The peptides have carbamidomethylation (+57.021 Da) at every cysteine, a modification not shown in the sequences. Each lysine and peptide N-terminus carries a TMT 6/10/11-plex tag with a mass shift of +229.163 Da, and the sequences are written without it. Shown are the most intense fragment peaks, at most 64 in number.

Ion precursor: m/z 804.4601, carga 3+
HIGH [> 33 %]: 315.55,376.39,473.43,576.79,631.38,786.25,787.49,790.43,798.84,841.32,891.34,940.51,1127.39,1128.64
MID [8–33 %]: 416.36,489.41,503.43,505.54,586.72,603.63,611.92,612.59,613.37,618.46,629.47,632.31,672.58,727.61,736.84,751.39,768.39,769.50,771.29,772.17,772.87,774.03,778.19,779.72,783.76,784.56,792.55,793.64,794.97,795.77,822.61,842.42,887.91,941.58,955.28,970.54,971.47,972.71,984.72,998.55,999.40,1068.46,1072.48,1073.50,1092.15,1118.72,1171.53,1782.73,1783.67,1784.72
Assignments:
| m/z | ion |
|---|---|
| 315.55 | y(3)^2+ |
| 376.39 | y(1) |
| 416.36 | b(2) |
| 473.43 | y(2) |
| 503.43 | b(3) |
| 611.92 | b(10)-H2O^2+ |
| 629.47 | y(3) |
| 631.38 | b(4) |
| 632.31 | b(4) M+1 |
| 672.58 | y(10)^2+ |
| 727.61 | y(11)-H2O^2+ or y(4)-NH3 |
| 736.84 | y(11)^2+ |
| 778.19 | b(13)^2+ |
| 786.25 | y(12)^2+ |
| 798.84 | precursor-H2O^3+ |
| 841.32 | b(6) |
| 891.34 | y(14)^2+ |
| 940.51 | b(7) |
| 941.58 | b(7) M+1 |
| 955.28 | y(15)^2+ |
| 998.55 | y(16)^2+ |
| 1068.46 | b(8) |
| 1072.48 | y(7) |
| 1073.50 | y(7) M+1 |
| 1171.53 | y(8) |
Putative peptide: GESQPLVQTAVTNIDRPK
Chance of being right: 0.99
Formula: C99[13C]8H181N27[15N]2O33 | Error: -0.0 ppm | Intensity explained: 47% | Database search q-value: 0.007 | Neutral mass: 2410.358 Da | Cleavage: one end was not made by the enzyme | Stretches of unproven order: G1-E2, P5-L6, T9-A10, T12-N13, I14-D15

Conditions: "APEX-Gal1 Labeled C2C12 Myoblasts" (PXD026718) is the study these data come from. The sample was taken from Mus musculus. The study looks for cell-surface interaction partners of the glycan binding protein galectin-1 in mouse myoblasts, since these interactions influence myogenic differentiation. A proximity labeling (APEX) galectin-1 construct biotinylated nearby proteins, which were enriched on streptavidin and quantified by TMT-multiplexed LC-MS/MS. Conditions of this sample: strain: C2C12; material: myoblast cells; treatment: APEX-galectin-1 proximity labeling; extract: streptavidin enrichment of biotinylated proteins. The digest was prepared with trypsin. Recorded with CID fragmentation (instrument: Orbitrap Fusion). Fragment m/z values are accurate only to about 0.5.